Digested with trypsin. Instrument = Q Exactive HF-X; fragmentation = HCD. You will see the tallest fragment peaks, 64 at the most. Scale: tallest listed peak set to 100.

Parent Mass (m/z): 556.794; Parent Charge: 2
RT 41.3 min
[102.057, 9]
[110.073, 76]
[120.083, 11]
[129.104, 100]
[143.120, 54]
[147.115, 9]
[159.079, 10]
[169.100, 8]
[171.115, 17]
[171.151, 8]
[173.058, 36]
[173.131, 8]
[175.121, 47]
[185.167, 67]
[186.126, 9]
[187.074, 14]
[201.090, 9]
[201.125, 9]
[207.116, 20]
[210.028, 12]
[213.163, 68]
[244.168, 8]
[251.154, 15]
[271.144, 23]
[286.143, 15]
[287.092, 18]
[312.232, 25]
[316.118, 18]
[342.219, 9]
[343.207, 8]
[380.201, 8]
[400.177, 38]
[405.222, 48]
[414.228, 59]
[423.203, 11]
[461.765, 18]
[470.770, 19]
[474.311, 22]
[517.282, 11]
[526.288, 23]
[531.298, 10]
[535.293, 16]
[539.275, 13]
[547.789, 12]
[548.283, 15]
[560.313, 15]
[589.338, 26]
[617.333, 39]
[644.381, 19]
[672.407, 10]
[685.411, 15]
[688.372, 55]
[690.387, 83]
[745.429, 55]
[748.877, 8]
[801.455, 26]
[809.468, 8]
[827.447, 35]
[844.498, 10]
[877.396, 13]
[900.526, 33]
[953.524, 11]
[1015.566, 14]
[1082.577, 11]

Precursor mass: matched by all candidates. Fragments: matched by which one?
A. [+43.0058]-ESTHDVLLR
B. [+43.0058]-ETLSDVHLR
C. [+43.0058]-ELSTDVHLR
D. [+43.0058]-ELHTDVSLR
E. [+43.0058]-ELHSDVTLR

D, which is [+43.0058]-ELHTDVSLR.

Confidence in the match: 0.90
Explained peaks: Imm-E (102.057), Imm-H (110.073), b1 (173.058), y1 (175.121), b2 (286.143), y7-H2O(2+) (405.222), y7(2+) (414.228), b3 (423.203), y8-H2O(2+) (461.765), y8(2+) (470.770), y4 (474.311), precursor-H2O(2+) (547.789), precursor-NH3(2+) (548.283), y5 (589.338), y6 (690.387), y7 (827.447)